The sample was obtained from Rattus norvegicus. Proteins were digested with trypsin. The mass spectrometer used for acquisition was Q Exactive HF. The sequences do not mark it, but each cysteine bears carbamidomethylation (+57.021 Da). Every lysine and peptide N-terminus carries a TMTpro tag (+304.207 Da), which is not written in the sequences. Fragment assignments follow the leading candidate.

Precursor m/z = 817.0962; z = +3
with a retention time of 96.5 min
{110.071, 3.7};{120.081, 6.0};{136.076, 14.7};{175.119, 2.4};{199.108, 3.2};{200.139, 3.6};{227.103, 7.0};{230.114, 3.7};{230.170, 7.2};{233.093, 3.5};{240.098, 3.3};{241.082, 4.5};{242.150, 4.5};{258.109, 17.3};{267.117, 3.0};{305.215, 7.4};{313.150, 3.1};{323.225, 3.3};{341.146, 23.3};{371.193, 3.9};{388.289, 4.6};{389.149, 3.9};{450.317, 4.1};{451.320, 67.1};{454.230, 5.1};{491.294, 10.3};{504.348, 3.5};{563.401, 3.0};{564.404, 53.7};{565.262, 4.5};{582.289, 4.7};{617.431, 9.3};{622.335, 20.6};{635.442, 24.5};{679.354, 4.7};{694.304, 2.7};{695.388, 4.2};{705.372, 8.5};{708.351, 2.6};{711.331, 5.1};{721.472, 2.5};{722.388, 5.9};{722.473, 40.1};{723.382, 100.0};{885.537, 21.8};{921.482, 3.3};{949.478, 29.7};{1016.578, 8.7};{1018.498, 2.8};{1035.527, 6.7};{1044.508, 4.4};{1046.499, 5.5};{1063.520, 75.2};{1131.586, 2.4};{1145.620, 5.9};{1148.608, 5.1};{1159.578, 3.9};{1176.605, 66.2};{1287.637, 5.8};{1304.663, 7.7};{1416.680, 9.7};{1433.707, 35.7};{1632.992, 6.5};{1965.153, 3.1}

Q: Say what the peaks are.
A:
451.32  y1
564.40  y2
635.44  y3
722.47  y4
885.54  y5
1016.58  y6
1145.62  y7
491.29  b1
622.34  b2
723.38  b3
949.48  b5
1063.52  b6
1176.61  b7
1304.66  b8
1433.71  b9
617.43  y3-H2O
705.37  b3-H2O
1046.50  b6-NH3
1159.58  b7-NH3
1287.64  b8-NH3
1416.68  b9-NH3
695.39  a3
921.48  a5
1035.53  a6
1148.61  a7
199.11  internal-TP
227.10  internal-PE
230.11  internal-QE-CO
240.10  internal-QE-H2O
242.15  internal-IQ
258.11  internal-QE
341.15  internal-PEN
371.19  internal-IQE
389.15  internal-QEM
454.23  internal-PENI
582.29  internal-PENIQ
711.33  internal-PENIQE
136.08  immonium Y
305.22  cleaved tag

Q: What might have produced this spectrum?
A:
* WMTPENIQEMYSAIK: very high

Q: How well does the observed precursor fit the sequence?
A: Error in ppm: -0.4 (calculated m/z 817.0966).

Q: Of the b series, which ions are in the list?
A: b1, b2, b3, b5, b6, b7, b8 and b9.

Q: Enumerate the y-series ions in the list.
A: y1, y2, y3, y4, y5, y6 and y7.

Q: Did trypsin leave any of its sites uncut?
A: No.